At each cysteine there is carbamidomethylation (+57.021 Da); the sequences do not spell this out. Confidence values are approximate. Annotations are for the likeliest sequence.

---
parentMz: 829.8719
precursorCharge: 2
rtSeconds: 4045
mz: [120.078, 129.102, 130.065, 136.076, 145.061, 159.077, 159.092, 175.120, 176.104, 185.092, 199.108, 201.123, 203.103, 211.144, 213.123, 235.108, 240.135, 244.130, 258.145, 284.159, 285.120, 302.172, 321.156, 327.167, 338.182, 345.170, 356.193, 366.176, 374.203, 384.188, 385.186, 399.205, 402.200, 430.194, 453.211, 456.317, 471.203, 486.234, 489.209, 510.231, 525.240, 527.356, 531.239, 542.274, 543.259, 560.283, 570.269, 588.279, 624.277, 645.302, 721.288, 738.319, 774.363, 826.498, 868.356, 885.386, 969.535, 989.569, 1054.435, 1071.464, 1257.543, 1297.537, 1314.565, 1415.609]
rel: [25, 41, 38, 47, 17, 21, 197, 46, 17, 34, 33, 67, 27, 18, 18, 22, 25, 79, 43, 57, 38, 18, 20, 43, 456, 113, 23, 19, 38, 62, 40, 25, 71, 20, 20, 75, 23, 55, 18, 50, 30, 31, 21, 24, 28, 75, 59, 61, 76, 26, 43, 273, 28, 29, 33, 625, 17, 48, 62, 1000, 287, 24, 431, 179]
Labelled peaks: [(175.120, "y1 +R"), (338.182, "y2 +Y"), (453.211, "y3 +D"), (510.231, "y4 +G"), (624.277, "y5 +N"), (738.319, "y6 +N"), (885.386, "y7 +F"), (1071.464, "y8 +W"), (1257.543, "y9 +W"), (1314.565, "y10 +G"), (1415.609, "y11 +T"), (145.061, "b2 +SG"), (244.130, "b3 +V"), (402.200, "b5 +TG"), (588.279, "b6 +W"), (774.363, "b7 +W"), (321.156, "y2-NH3"), (721.288, "y6-NH3"), (868.356, "y7-NH3"), (1054.435, "y8-NH3"), (1297.537, "y10-NH3"), (327.167, "b4-H2O"), (384.188, "b5-H2O"), (570.269, "b6-H2O"), (374.203, "a5"), (560.283, "a6"), (159.077, "internal TG"), (201.123, "internal VT"), (240.135, "internal GVT-H2O"), (258.145, "internal GVT"), (531.239, "internal TGWW"), (120.078, "imm. F"), (136.076, "imm. Y"), (159.092, "imm. W")]
Best match: SGVTGWWFNNGDYR
Certainty: confident
Modifications: none; Error: +1.1 ppm; Explained intensity: 82%; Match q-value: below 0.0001; Source protein: Phosphoglycerate mutase family protein (SMACR_08675, A0A8S8ZLF3); Position in protein: 165-178; Taxon: Sordaria macrospora; Measured neutral mass: 1657.729 Da

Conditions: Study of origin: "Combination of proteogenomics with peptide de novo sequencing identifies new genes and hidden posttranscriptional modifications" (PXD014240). The sample was taken from Sordaria macrospora. Sample conditions: strain: R19027 (wild type); genotype: wild type; genome: PRJNA391581; material: mycelium; time: 7 days; medium: BMM liquid medium; method: trypsin digestion, pH 8. Digestion of the proteins employed trypsin.